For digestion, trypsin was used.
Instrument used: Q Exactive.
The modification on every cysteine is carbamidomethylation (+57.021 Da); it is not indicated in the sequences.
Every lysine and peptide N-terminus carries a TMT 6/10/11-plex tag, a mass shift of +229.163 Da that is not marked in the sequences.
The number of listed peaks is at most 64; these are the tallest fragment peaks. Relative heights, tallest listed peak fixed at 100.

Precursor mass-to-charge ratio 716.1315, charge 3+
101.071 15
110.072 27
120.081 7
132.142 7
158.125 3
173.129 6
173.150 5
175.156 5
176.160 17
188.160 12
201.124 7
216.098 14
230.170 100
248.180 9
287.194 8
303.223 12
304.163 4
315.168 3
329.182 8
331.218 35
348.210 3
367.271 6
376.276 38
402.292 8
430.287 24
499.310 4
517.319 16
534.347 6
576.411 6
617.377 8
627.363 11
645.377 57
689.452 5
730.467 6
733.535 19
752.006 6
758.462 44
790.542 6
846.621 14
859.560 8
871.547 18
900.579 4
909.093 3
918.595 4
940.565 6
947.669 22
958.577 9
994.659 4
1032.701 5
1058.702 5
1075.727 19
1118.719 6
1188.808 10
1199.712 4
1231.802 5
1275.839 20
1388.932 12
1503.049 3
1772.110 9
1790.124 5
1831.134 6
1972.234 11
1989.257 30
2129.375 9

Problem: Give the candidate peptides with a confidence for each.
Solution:
1. TVSQIISLQTLKK (almost certain)

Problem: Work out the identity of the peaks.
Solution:
376.276 y1
733.535 y2
367.271 y2 2+
846.621 y3
947.669 y4
1075.727 y5
1188.808 y6
1275.839 y7
1388.932 y8
331.218 b1
430.287 b2
517.319 b3
645.377 b4
758.462 b5
871.547 b6
958.577 b7
1199.712 b9
1058.702 y5-NH3
499.310 b3-H2O
627.363 b4-H2O
940.565 b7-H2O
303.223 a1
402.292 a2
730.467 a5
173.129 int. IS-CO
201.124 int. IS
216.098 int. SQ
315.168 int. VSQ
329.182 int. SQI
101.071 immonium Q
230.170 tag ion

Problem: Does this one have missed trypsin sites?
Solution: The peptide has 1, after K12.

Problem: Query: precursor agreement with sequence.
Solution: The expected m/z is 716.1308, making the error +1.0 ppm.

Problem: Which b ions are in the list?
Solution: b1, b2, b3, b4, b5, b6, b7 and b9.